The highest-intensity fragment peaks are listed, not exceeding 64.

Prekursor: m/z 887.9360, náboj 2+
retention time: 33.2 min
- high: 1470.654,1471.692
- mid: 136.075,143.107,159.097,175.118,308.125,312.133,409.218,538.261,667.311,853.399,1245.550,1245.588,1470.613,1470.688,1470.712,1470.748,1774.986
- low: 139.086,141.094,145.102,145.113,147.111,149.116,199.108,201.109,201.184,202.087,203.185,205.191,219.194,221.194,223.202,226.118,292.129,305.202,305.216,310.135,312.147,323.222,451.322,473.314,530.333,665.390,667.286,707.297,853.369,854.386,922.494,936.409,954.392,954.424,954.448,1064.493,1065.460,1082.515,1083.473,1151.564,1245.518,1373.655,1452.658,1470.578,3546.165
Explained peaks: 1245.55 (y9) | 409.22 (y3) | 538.26 (y4) | 175.12 (y1) | 667.31 (y5) | 136.08 (Y immonium) | 954.42 (y7) | 853.37 (y6) | 530.33 (b2) | 936.41 (y7-H2O) | 922.49 (b5) | 1065.46 (y8-NH3) | 1064.49 (y8-H2O) | 665.39 (a3)
Match: (+304.21)-PQYQTWEEFSR (99%)
PTMs: an iTRAQ 8-plex tag on the N-terminus
Monoisotopic mass: 1773.8629 Da
Precursor mass error: -3.1 ppm
Intensity explained: 19%
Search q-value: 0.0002
Protein match: Signal recognition particle 9 (SRP9, A0ABI7WQW2)
Position in protein: 54-64
Neutral mass: 1773.857 Da
Residues whose order the peaks leave open: P1-Q2, Y3-Q4, F9-S10

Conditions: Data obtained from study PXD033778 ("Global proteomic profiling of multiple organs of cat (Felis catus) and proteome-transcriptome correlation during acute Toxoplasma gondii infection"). In terms of species, the sample is from Felis catus. Sample details: time: 7 days post-infection. Enzyme used for proteolysis: trypsin. The instrument used was TripleTOF 5600.